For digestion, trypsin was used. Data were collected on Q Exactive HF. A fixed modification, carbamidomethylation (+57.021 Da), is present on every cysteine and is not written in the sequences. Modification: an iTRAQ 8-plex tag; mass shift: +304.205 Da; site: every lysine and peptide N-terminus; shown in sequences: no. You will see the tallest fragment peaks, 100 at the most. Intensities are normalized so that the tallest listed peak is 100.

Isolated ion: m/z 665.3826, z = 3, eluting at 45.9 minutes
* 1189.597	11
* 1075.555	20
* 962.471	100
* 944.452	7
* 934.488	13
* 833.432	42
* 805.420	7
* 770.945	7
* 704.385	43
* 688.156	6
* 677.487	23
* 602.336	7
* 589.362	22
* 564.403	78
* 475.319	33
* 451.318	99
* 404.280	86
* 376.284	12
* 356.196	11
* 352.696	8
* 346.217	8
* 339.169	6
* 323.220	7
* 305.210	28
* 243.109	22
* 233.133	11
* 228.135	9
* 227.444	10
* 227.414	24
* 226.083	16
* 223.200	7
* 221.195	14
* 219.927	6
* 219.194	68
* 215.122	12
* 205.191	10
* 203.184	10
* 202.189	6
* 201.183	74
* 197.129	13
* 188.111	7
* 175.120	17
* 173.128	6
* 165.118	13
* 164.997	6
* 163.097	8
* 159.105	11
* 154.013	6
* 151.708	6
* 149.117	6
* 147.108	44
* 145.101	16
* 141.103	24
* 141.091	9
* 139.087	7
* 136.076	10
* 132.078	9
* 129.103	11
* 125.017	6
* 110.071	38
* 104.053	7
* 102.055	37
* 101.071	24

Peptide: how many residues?
It contains 12 residues.

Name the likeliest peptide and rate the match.
VANDEELNQLLK (confidence 99%)

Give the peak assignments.
451.318	y1
564.403	y2
677.487	y3
404.280	b1
475.319	b2
589.362	b3
704.385	b4
833.432	b5
962.471	b6
1075.555	b7
1189.597	b8
944.452	b6-H2O
376.284	a1
228.135	internal LN
243.109	internal NQ
101.071	Imm-Q
102.055	Imm-E
305.210	tag ion

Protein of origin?
Macro domain-containing protein (A0A8C2PBF3), residues 85 to 96; it is shared, with other genes numbering 8.